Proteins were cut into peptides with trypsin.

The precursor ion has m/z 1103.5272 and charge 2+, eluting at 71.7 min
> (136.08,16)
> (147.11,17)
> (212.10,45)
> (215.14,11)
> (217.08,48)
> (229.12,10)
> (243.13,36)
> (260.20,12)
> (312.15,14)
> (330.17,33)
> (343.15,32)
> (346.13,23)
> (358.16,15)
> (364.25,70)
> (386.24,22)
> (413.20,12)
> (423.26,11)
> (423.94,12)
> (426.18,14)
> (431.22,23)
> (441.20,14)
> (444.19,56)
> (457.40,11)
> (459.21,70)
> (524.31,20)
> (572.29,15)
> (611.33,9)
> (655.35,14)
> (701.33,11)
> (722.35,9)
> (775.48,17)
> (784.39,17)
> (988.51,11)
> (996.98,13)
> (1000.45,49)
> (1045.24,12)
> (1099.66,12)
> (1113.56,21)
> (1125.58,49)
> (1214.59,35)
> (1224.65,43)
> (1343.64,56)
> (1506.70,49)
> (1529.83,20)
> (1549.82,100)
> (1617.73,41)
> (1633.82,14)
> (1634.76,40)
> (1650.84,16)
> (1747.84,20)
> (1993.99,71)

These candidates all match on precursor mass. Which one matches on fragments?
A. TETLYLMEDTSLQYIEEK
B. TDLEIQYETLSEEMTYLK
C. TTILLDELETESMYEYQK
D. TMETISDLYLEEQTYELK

B. Matches among the b and y ions: 1 for A, 17 for B, 1 for C and 2 for D.

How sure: confident
Interpreted peaks: {"y1+": 147.11, "y2+": 260.20, "y3+": 423.26, "y4+": 524.31, "y5+": 655.35, "y6+": 784.39, "y8+": 1000.45, "y9+": 1113.56, "y10+": 1214.59, "y11+": 1343.64, "y12+": 1506.70, "y13+": 1634.76, "y14+": 1747.84, "b2+": 217.08, "b3+": 330.17, "b4+": 459.21, "b5+": 572.29, "y13-NH3+": 1617.73, "b3-H2O+": 312.15, "b4-H2O+": 441.20, "a4+": 431.22, "int. TL": 215.14, "int. LE": 243.13, "int. SEE": 346.13, "int. DLE": 358.16, "immonium Y": 136.08}